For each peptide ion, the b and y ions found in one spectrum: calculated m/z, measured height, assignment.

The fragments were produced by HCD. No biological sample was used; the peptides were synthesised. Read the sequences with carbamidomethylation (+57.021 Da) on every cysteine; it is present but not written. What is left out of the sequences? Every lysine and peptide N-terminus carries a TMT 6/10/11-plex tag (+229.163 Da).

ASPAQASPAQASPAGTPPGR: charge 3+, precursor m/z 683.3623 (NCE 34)
175.119 <0.080>[y1] 301.207 <0.040>[b1] 329.193 <0.050>[y3] 376.706 <0.160>[y8²⁺] 388.239 <0.150>[b2]
426.246 <0.510>[y4] 527.294 <0.060>[y5] 556.329 <0.240>[b4] 584.315 <0.160>[y6] 603.815 <0.140>[y13²⁺]
647.331 <0.040>[y14²⁺] 655.352 <0.100>[y7] 682.849 <0.660>[y15²⁺] 684.388 <0.480>[b5] 752.405 <1.000>[y8]
755.425 <0.380>[b6] 839.437 <0.530>[y9] 842.457 <1.000>[b7] 910.474 <0.300>[y10] 1010.547 <0.100>[b9]
1038.533 <0.170>[y11] 1109.570 <0.070>[y12] 1138.605 <0.060>[b10] 1206.623 <0.220>[y13] 1209.642 <0.050>[b11]
1296.675 <0.070>[b12]

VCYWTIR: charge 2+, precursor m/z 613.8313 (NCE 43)
175.119 <1.000>[y1] 288.203 <0.160>[y2] 329.239 <0.320>[b1] 389.251 <0.100>[y3] 489.269 <0.640>[b2]
575.330 <0.110>[y4] 652.333 <0.550>[b3] 738.393 <0.070>[y5] 838.412 <0.260>[b4] 898.424 <0.220>[y6]
939.460 <0.110>[b5]

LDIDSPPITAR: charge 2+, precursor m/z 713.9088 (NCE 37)
175.119 <0.280>[y1] 246.156 <0.030>[y2] 343.254 <0.110>[b1] 347.204 <0.040>[y3] 458.281 <0.450>[b2]
557.341 <0.040>[y5] 571.365 <0.090>[b3] 654.393 <0.240>[y6] 686.392 <0.650>[b4] 741.425 <1.000>[y7]
773.424 <0.500>[b5] 856.452 <0.130>[y8] 870.477 <0.040>[b6] 967.530 <0.020>[b7] 969.536 <0.310>[y9]
1080.614 <0.070>[b8] 1084.563 <0.200>[y10] 1181.661 <0.030>[b9] 1252.699 <0.070>[b10]

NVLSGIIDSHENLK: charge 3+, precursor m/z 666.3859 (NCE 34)
344.213 <0.180>[b1] 376.276 <0.800>[y1] 435.256 <0.600>[y5²⁺] 443.282 <0.260>[b2] 478.772 <0.670>[y6²⁺]
489.360 <0.380>[y2] 536.285 <0.150>[y7²⁺] 556.366 <0.240>[b3] 592.827 <0.090>[y8²⁺] 603.403 <1.000>[y3]
633.356 <0.160>[b10²⁺] 643.398 <0.150>[b4] 649.369 <0.030>[y9²⁺] 677.880 <0.020>[y10²⁺] 697.878 <0.250>[b11²⁺]
700.419 <0.490>[b5] 721.396 <0.030>[y11²⁺] 732.445 <0.820>[y4] 754.899 <0.090>[b12²⁺] 777.938 <0.030>[y12²⁺]
811.441 <0.040>[b13²⁺] 813.503 <0.430>[b6] 827.472 <0.010>[y13²⁺] 869.504 <0.100>[y5] 926.587 <0.100>[b7]
956.536 <0.050>[y6] 1041.614 <0.320>[b8] 1071.563 <0.100>[y7] 1128.646 <0.200>[b9] 1184.647 <0.030>[y8]

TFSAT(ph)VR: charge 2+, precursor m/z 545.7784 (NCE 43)
175.119 <1.000>[y1] 274.187 <0.300>[y2] 331.218 <0.210>[b1] 478.286 <0.210>[b2] 565.318 <0.310>[b3]
636.355 <0.210>[b4]

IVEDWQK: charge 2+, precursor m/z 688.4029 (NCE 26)
343.254 <0.340>[b1] 376.276 <0.180>[y1] 442.323 <0.160>[b2] 504.334 <0.060>[y2] 571.365 <0.120>[b3]
686.392 <1.000>[b4] 690.414 <0.930>[y3] 805.441 <0.140>[y4] 872.472 <0.040>[b5] 934.483 <0.150>[y5]
1000.530 <0.120>[b6] 1033.552 <0.470>[y6]

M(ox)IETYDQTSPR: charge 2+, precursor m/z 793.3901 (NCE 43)
175.119 <0.310>[y1] 272.172 <0.390>[y2] 359.204 <0.220>[y3] 377.206 <0.130>[b1] 460.251 <0.200>[y4]
588.310 <1.000>[y5] 703.337 <0.130>[y6] 866.400 <0.140>[y7] 967.448 <0.220>[y8] 1096.491 <0.160>[y9]
1209.575 <0.130>[y10]

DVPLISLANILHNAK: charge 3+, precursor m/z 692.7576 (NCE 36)
345.197 <0.270>[b1] 349.711 <0.540>[y4²⁺] 376.276 <0.390>[y1] 406.253 <0.080>[y5²⁺] 444.266 <0.380>[b2]
447.313 <0.480>[y2] 555.335 <0.080>[y8²⁺] 561.356 <1.000>[y3] 654.402 <0.490>[b4] 655.393 <0.080>[y10²⁺]
698.415 <0.970>[y4] 767.486 <0.330>[b5] 811.499 <0.700>[y5] 817.004 <0.080>[y13²⁺] 854.518 <0.400>[b6]
924.583 <0.060>[y6] 967.603 <0.090>[b7] 1038.626 <0.290>[y7] 1109.663 <0.100>[y8] 1152.683 <0.420>[b9]
1265.767 <0.150>[b10] 1378.851 <0.080>[b11]

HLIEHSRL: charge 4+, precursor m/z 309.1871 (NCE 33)
132.102 <0.020>[y1] 184.118 <0.330>[b1²⁺] 240.660 <0.030>[b2²⁺] 256.651 <0.250>[y4²⁺] 288.203 <0.100>[y2]
316.182 <0.010>[b6³⁺] 321.172 <0.100>[y5²⁺] 361.724 <0.020>[b4²⁺] 367.229 <1.000>[b1] 375.235 <0.710>[y3]
377.714 <0.070>[y6²⁺] 434.256 <0.020>[y7²⁺] 480.313 <0.390>[b2] 512.294 <0.350>[y4] 593.397 <0.040>[b3]
641.337 <0.400>[y5] 722.440 <0.010>[b4] 754.421 <0.070>[y6]

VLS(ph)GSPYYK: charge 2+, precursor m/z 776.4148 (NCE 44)
329.239 <1.000>[b1] 376.276 <0.590>[y1] 442.323 <0.220>[b2] 539.339 <0.310>[y2] 702.402 <0.080>[y3]
799.455 <0.250>[y4] 886.487 <0.040>[y5] 943.509 <0.030>[y6]

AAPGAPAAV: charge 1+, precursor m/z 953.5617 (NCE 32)
189.123 <0.020>[y2] 260.160 <0.010>[y3] 301.207 <0.380>[b1] 357.213 <0.430>[y4] 372.244 <1.000>[b2]
428.250 <0.040>[y5] 469.297 <0.040>[b3] 526.319 <0.240>[b4] 582.325 <0.330>[y7] 597.356 <0.670>[b5]
653.362 <0.080>[y8] 694.409 <0.020>[b6] 765.446 <0.080>[b7] 836.483 <0.070>[b8]

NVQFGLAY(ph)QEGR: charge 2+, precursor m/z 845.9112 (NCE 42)
175.119 <0.300>[y1] 232.140 <0.490>[y2] 344.213 <1.000>[b1] 361.183 <0.070>[y3] 443.282 <0.400>[b2]
489.242 <0.060>[y4] 571.340 <0.390>[b3] 718.409 <0.110>[b4] 732.271 <0.030>[y5] 775.430 <0.280>[b5]
803.308 <0.040>[y6] 888.514 <0.120>[b6] 916.392 <0.020>[y7] 959.551 <0.080>[b7] 973.414 <0.070>[y8]
1120.482 <0.050>[y9] 1347.609 <0.020>[y11]

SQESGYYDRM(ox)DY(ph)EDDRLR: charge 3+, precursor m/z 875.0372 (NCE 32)
175.119 <0.320>[y1] 288.203 <0.220>[y2] 317.202 <0.200>[b1] 444.304 <0.810>[y3] 559.331 <1.000>[y4]
574.303 <0.280>[b3] 658.309 <0.290>[b9²⁺] 661.335 <0.090>[b4] 674.358 <0.110>[y5] 718.357 <0.110>[b5]
731.827 <0.070>[b10²⁺] 732.800 <0.530>[y10²⁺] 789.341 <0.740>[b11²⁺] 881.420 <0.180>[b6] 975.377 <0.120>[b13²⁺]
1025.404 <0.100>[y15²⁺] 1032.890 <0.760>[b14²⁺] 1044.484 <0.110>[b7] 1046.430 <0.380>[y7] 1090.404 <0.260>[b15²⁺]
1159.510 <0.570>[b8] 1161.457 <0.100>[y8]

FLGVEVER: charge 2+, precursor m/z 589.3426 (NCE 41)
175.119 <1.000>[y1] 304.162 <0.080>[y2] 377.239 <0.430>[b1] 403.230 <0.290>[y3] 490.323 <0.190>[b2]
532.273 <0.060>[y4] 547.344 <0.620>[b3] 631.341 <0.040>[y5] 646.413 <0.470>[b4] 688.362 <0.210>[y6]
775.455 <0.650>[b5] 801.446 <0.230>[y7] 874.524 <0.080>[b6]